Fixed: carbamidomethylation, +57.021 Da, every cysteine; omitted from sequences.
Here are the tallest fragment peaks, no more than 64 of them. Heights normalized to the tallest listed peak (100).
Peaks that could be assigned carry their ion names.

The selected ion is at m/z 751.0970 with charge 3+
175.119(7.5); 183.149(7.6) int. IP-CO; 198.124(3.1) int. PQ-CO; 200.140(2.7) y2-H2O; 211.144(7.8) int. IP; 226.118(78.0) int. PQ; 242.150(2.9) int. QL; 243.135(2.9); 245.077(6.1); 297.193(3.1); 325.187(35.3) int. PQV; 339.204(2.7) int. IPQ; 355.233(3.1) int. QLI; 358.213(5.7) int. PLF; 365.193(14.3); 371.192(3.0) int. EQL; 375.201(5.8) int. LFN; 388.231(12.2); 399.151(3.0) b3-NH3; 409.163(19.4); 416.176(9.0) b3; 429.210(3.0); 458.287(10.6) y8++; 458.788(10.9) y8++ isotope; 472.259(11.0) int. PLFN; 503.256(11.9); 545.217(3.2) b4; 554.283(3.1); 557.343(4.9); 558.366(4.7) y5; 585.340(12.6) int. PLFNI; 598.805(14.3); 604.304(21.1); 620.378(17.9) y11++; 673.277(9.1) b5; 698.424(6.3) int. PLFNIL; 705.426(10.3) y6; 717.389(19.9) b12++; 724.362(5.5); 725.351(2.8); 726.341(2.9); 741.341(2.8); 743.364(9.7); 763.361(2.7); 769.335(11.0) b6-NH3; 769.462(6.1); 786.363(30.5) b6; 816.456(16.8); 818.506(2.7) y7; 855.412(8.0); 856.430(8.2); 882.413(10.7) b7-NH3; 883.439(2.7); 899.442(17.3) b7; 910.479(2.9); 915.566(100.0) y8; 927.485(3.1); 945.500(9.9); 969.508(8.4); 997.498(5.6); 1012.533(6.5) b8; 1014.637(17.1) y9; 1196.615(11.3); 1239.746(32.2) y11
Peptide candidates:
1. [Carbamyl]-DEKEQLIIPQVPLFNILAK - 99%
Molecular formula: C104H171N25O30
Calculated mass: 2250.2624 Da
Matched intensity: 69%
Protein: Ubiquitin carboxyl-terminal hydrolase 39 (USP39, Q53GS9)
Location: 403-421

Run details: Organism: Homo sapiens. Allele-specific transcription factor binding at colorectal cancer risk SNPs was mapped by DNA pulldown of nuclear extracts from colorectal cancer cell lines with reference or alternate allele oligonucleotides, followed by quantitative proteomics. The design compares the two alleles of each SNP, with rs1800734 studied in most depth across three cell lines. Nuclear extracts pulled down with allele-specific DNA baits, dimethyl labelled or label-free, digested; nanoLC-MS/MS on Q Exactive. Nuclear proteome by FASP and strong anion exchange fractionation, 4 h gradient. The digesting enzyme was trypsin. Fragmentation technique: HCD.